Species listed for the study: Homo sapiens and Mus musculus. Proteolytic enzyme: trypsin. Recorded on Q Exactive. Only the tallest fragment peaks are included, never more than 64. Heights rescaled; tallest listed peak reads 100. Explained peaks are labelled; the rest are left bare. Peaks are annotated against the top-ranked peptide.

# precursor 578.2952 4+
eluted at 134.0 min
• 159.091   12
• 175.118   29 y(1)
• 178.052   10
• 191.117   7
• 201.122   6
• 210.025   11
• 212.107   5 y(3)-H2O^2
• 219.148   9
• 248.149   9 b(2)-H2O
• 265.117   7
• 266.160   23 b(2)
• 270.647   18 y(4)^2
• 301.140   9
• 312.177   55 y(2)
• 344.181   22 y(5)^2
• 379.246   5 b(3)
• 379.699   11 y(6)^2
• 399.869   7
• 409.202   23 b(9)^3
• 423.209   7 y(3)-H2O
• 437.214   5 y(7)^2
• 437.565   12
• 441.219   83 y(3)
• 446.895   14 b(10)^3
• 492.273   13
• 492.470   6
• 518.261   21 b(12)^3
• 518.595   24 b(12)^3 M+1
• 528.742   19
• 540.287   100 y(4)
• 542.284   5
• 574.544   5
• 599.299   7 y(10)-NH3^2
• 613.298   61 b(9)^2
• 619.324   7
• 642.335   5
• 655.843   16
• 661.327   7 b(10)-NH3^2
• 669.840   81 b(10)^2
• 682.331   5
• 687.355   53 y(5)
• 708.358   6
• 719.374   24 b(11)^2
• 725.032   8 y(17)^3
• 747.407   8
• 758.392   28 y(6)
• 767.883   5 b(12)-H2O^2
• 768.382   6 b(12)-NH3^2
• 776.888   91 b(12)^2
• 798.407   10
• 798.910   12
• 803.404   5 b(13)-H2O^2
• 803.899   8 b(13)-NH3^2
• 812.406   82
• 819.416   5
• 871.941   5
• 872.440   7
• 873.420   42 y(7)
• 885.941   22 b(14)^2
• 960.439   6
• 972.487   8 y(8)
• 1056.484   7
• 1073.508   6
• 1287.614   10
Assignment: HKLC[+57.0215]C[+57.0215]LRQELVDAFVEHR
Conf.: firm, 99%
Molecular formula: C99H160N32O28S2
Precursor mass error: -0.2 ppm
Share of listed intensity explained: 73%
Backbone bonds with an ion: 12 of 17
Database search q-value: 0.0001
Residues the ladder does not order: C4-E9